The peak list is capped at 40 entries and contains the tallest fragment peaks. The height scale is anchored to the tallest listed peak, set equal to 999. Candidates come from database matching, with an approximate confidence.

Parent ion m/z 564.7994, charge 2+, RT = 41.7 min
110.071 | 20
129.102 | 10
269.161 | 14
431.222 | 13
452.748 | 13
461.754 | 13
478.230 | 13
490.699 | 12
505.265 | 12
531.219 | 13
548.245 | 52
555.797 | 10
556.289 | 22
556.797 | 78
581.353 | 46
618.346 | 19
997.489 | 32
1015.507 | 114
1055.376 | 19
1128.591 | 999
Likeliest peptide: REFDVGRHI, 90%
Modifications: none
Calculated monoisotopic mass: 1127.5836 Da
Matched intensity: 80%
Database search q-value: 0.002
Source protein: SCY1-like protein 2 (SCYL2, Q6P3W7)
Residues: 30-38
Protein's organism: Homo sapiens
Residues the ladder does not order: R1-D4, V5-R7
Assigned peaks: 269.161 -> y_2, 581.353 -> y_5, 548.245 -> b_4, 997.489 -> b_8, 478.230 -> y_8-NH3^2+, 531.219 -> b_4-NH3, 555.797 -> prec-H2O^2+, 556.289 -> prec-NH3^2+, 1128.591 -> prec, 110.071 -> H immonium

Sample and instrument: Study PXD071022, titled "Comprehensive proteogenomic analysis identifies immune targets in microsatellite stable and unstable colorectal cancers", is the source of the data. The sample comes from Homo sapiens. Sample conditions: material: primary tumor tissue (large intestine); clinical group: mucinous adenocarcinoma; extract: HLA class I peptides (W6/32 immunoprecipitation). No protease step here; the peptides were measured undigested. MS instrument: Orbitrap Ascend.